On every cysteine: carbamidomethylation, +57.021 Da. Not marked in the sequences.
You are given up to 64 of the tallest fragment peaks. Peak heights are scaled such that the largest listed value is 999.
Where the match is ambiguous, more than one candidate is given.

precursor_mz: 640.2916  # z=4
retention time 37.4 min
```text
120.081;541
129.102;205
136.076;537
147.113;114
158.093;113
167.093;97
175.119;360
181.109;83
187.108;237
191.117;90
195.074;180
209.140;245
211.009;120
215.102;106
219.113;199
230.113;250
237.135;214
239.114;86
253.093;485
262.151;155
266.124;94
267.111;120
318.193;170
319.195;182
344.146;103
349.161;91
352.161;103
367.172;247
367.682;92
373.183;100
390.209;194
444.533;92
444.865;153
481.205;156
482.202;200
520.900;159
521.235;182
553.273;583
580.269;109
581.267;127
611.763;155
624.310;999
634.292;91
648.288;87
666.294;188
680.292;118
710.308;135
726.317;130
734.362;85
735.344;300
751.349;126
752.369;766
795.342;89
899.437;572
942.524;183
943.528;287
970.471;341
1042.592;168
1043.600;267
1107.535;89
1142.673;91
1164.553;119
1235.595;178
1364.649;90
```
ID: TQHDVEVM(ox)THEAGHAFQAYQSR
Certainty: 99%
Modifications: oxidation on M8
Calculated monoisotopic mass: 2557.1404 Da
Mass error: -1.2 ppm
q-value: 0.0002
Protein: Oligoendopeptidase F, putative (TDE_2738, Q73J38)
Location: 359-380
Marked peaks:
120.081 F immonium
136.076 Y immonium
158.093 y1-NH3
175.119 y1
187.108 int. DV-CO
191.117 int. AF-CO
215.102 int. DV
219.113 int. AF
230.113 b2
239.114 int. TH
253.093 int. HD
262.151 y2
266.124 int. QH
267.111 int. HE
344.146 int. DVE
349.161 b3-H2O
352.161 int. HDV
367.172 b3
367.682 y6-H2O^2+
373.183 y3-NH3
390.209 y3
481.205 int. HDVE
482.202 b4
553.273 y4
581.267 b5
624.310 y5
710.308 b6
726.317 b13^2+
734.362 y6-H2O
735.344 y6-NH3
751.349 y13^2+
752.369 y6
795.342 b21^3+
899.437 y7
970.471 y8
1107.535 y9
1164.553 y10
1235.595 y11

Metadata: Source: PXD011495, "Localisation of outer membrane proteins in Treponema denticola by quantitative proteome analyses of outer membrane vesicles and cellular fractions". The sample originates from Treponema denticola ATCC 35405. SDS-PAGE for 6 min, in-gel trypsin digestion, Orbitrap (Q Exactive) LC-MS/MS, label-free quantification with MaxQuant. The sample: strain: ATCC 35405. Protein cleavage by trypsin. Acquisition was done on Q Exactive.